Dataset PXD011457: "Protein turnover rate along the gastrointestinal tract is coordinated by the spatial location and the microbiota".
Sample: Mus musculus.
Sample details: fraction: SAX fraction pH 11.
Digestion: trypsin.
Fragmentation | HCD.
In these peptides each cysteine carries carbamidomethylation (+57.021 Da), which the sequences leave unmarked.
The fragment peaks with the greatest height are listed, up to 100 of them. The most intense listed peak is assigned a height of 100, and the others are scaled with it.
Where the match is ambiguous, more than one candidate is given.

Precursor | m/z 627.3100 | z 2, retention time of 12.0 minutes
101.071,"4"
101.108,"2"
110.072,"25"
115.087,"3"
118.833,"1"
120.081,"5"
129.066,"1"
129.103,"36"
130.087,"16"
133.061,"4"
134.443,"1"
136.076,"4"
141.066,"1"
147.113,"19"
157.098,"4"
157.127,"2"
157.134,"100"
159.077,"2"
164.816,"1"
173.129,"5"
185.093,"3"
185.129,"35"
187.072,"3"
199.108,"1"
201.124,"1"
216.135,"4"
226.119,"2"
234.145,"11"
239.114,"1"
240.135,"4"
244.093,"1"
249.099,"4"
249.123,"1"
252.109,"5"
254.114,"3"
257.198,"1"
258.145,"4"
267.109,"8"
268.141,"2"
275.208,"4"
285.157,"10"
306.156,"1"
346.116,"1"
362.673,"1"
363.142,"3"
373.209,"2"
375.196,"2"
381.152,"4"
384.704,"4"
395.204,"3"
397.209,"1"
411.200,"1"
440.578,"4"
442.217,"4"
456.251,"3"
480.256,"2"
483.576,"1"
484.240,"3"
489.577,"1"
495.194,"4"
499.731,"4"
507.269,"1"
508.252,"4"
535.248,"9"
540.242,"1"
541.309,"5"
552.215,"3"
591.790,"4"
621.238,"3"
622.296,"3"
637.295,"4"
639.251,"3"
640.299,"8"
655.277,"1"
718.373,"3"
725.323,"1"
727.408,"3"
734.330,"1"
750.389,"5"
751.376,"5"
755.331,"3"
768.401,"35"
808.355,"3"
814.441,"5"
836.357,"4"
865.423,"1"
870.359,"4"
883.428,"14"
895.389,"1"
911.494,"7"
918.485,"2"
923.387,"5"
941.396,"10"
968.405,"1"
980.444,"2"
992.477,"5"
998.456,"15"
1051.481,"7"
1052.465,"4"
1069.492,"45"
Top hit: AIADDQRSYSK - 0.99
Modified residues: none; Molecular formula: C52H84N16O20; Calculated monoisotopic mass: 1252.6048 Da; Mass error: +0.5 ppm; Intensity explained: 62%; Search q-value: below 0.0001; Precursor neutral mass: 1252.605 Da; Stretches of unproven order: Q6-R7
Peak identities: 101.071 = Q immonium | 101.108 = K immonium | 129.103 = y1-H2O+ | 130.087 = y1-NH3+ | 136.076 = Y immonium | 147.113 = y1+ | 157.134 = a2+ | 159.077 = internal AD-CO | 185.129 = b2+ | 187.072 = internal AD | 216.135 = y2-H2O+ | 234.145 = y2+ | 244.093 = internal DQ | 384.704 = y6++ | 397.209 = y3+ | 442.217 = y7++ | 484.240 = y4+ | 499.731 = y8++ | 535.248 = y9++ | 591.790 = y10++ | 750.389 = y6-H2O+ | 751.376 = y6-NH3+ | 768.401 = y6+ | 865.423 = y7-H2O+ | 883.428 = y7+ | 980.444 = y8-H2O+ | 998.456 = y8+ | 1051.481 = y9-H2O+ | 1052.465 = y9-NH3+ | 1069.492 = y9+